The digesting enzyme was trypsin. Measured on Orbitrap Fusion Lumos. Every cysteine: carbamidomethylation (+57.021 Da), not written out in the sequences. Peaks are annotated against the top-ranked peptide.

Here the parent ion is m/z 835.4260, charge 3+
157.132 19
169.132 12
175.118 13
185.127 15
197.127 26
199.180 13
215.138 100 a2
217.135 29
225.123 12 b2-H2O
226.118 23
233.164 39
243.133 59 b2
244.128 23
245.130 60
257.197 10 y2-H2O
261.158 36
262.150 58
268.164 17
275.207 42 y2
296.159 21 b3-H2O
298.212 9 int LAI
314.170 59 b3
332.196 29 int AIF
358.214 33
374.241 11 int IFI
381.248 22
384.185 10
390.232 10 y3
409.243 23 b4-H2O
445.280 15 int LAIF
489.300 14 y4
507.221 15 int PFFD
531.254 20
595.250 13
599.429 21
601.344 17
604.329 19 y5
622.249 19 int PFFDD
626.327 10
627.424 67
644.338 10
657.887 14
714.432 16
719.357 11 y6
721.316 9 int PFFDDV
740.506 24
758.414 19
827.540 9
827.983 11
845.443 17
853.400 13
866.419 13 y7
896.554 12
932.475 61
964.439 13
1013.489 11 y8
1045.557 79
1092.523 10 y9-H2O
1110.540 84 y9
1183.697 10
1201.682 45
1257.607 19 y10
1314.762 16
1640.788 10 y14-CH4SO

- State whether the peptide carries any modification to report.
  Yes, record oxidation on M9.

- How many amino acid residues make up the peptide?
  Its length is 21 residues.

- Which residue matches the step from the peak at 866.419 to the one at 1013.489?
  Gap of 147.070 observed, consistent with residue mass 147.068 for phenylalanine (F).

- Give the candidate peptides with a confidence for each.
  ELAIFIIGM(+15.99)DKFPFFDDVDKK
How sure: 99%

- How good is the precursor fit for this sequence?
  The calculated m/z is 835.4309, so the error is -5.9 ppm.

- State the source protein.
  ATPase/kinase involved in NAD metabolism-like protein (Fjoh_1586, A5FJJ4), residues 301 to 321.

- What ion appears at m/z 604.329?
  For m/z 604.329, the assignment is y5: the last 5 residues (DVDKK), charge 1+.